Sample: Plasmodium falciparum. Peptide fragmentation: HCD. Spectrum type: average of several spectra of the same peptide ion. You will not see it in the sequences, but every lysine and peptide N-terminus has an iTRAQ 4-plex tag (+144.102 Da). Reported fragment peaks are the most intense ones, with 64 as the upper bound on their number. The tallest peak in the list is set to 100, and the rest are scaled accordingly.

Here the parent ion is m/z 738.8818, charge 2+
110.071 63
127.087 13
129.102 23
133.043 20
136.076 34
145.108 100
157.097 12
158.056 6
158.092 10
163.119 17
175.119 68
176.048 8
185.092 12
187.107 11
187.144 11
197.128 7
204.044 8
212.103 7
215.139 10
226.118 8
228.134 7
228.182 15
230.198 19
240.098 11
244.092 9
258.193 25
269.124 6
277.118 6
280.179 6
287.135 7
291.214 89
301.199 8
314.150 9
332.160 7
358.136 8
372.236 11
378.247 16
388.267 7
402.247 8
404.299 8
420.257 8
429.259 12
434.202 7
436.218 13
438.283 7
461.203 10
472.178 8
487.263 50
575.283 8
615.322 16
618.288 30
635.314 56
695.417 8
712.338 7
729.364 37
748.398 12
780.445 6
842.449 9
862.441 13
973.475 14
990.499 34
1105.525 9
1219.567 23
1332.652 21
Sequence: INDQNIPSFER
Probability: 0.99
Also possible: n/a
PTMs: only the fixed ones; Calculated mass: 1475.7490 Da
Peaks accounted for:
- tag ion, 145.108
- y1, 175.119
- y5, 635.314
- b3, 487.263
- b5, 729.364
- y8, 990.499
- y5-NH3, 618.288
- b1, 258.193
- y10, 1219.567
- a1, 230.198
- b4, 615.322
- y8-NH3, 973.475
- y7, 862.441
- y6, 748.398
- b2, 372.236
- internal-PSFE, 461.203
- y1-NH3, 158.092
- y9, 1105.525
- internal-PSF-H2O, 314.150
- b6, 842.449
- internal-NDQ, 358.136
- internal-NDQN, 472.178
- b5-NH3, 712.338
- internal-PSF, 332.160
- y2-NH3, 287.135
- y3-NH3, 434.202